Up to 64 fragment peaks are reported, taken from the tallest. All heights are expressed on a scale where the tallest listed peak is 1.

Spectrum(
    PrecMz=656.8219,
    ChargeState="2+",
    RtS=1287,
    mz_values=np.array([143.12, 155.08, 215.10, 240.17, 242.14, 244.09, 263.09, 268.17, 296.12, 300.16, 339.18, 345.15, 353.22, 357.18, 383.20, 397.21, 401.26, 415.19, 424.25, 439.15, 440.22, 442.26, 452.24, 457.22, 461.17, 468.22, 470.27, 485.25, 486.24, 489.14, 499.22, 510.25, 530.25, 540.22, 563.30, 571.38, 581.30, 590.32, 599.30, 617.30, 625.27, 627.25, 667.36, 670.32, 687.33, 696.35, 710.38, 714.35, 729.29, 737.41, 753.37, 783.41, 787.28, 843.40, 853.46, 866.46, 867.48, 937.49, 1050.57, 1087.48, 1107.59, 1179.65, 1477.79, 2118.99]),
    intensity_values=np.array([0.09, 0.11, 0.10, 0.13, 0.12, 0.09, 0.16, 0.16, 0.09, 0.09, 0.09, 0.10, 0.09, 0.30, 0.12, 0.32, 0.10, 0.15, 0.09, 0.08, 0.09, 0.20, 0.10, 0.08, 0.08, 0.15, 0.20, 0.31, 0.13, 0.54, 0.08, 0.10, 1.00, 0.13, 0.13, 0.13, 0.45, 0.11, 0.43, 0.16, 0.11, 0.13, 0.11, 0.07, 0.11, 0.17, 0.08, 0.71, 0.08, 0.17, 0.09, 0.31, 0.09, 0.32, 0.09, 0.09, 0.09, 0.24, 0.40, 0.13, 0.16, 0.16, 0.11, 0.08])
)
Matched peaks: 263.09 = y2; 530.25 = y5; 617.30 = y6; 714.35 = y7; 843.40 = y8; 300.16 = b3; 357.18 = b4; 470.27 = b5; 599.30 = b6; 696.35 = b7; 783.41 = b8; 937.49 = b10; 1050.57 = b11; 1179.65 = b12; 415.19 = y4-H2O; 339.18 = b4-H2O; 452.24 = b5-H2O; 581.30 = b6-H2O; 268.17 = internal PGL
Putative peptide: LDAGLEPSPGLED (99%)
Monoisotopic mass: 1311.6194 Da | Error: +7.5 ppm | Backbone bonds with an ion: 9 of 12 | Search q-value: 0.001 | From protein: Interleukin-21 receptor (IL21R, Q9HBE5) | Residues: 404-416 | Species: Homo sapiens | Precursor neutral mass: 1311.629 Da

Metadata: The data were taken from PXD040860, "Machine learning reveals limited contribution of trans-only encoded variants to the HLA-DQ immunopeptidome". Biological source: Homo sapiens. Experimental condition: run type: fraction series; strain: IHW09075; material: HLA-homozygous B lymphoblastoid cells; medium: RPMI with 15% fetal bovine serum and sodium pyruvate; extract: HLA-DQ-bound peptides (SPVL3 antibody affinity eluate); fraction: RP-HPLC fraction 20. These are peptides measured without any protease digest. Mass spectrometer: TripleTOF 5600.